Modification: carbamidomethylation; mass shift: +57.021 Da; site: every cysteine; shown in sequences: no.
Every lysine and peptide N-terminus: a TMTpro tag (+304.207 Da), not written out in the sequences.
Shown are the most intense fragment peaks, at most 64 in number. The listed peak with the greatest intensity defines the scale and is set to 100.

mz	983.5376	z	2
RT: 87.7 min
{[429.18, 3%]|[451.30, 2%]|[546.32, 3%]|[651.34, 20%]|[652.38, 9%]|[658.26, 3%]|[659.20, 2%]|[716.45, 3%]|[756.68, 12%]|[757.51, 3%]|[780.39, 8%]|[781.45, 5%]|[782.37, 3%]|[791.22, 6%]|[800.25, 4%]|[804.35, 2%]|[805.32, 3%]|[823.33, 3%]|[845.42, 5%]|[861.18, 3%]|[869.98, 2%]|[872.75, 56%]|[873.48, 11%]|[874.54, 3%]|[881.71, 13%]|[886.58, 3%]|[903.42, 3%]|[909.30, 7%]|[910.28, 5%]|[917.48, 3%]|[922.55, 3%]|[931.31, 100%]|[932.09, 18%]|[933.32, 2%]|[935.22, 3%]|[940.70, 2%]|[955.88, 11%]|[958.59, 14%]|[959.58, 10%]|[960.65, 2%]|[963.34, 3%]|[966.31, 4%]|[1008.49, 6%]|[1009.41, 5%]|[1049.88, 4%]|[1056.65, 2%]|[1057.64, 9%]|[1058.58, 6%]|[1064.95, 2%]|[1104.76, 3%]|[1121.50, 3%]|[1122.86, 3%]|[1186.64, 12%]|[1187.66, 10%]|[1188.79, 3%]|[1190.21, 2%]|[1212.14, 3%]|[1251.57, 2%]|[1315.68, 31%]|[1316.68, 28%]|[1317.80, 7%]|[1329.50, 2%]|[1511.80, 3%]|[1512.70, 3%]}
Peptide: VVNVEIVEEPVSYVS
How sure: confident
Modifications: only the fixed ones
Elemental formula: C83[13C]7H145N17[15N]2O29
Mass error: -1.3 ppm
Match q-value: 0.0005
Protein match: Synemin (SYNM, O15061)
Observed mass: 1965.061 Da
Order taken from the database: V1-V4, P10-V11, S12-S15
Peaks accounted for:
ion	m/z
y6	651.34
y7	780.39
y9	1008.49
y10	1121.50
b4	716.45
b5	845.42
b6	958.59
b7	1057.64
b8	1186.64
b9	1315.68
b11	1511.80
b6-18	940.70
y6 13C	652.38
y7 13C	781.45
b6 13C	959.58
b7 13C	1058.58
b8 13C	1187.66
b9 13C	1316.68

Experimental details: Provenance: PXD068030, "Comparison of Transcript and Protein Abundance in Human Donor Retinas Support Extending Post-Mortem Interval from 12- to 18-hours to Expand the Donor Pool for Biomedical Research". The analysed material came from Homo sapiens. Sample conditions: material: retina (macular punch inferior to fovea); mixed in multiplex: post-mortem interval 12 h and 18 h, 7 donors; fraction: high pH fraction 21% acetonitrile. Proteolysis: trypsin. Instrument: Orbitrap Eclipse; fragmentation: CID. Expect fragment mass errors of up to 0.5 m/z.